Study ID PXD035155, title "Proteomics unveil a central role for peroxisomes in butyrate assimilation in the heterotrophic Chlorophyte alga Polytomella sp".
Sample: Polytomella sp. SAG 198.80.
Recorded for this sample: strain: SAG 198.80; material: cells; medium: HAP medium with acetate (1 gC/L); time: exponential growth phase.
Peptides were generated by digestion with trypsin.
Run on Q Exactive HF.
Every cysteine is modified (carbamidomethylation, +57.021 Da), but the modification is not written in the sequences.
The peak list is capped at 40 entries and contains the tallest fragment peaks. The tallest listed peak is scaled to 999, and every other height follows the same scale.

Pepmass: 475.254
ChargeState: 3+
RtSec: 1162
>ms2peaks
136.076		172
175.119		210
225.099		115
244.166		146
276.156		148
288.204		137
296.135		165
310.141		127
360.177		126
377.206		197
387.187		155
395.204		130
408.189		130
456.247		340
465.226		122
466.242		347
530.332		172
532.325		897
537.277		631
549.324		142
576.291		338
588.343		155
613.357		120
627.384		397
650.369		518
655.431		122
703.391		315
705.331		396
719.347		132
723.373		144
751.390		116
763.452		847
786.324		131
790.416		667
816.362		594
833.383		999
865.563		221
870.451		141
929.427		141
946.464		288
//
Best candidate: SHAVAAPSGNPFLR
Confidence in the match: 0.99
Other candidates: -
Modified residues: none
Chemical formula: C63H98N20O18
Monoisotopic mass: 1422.7368 Da
Cleavages seen: 10 of 13
Measured neutral mass: 1422.740 Da
Termini: one end was not made by the enzyme
Order not shown by the fragments: S1-H2, G9-N10, P11-F12
Fragment annotation: 175.119 is y1, 288.204 is y2, 532.325 is y4, 703.391 is y6, 790.416 is y7, 225.099 is b2, 296.135 is b3, 395.204 is b4, 466.242 is b5, 537.277 is b6, 870.451 is y8-NH3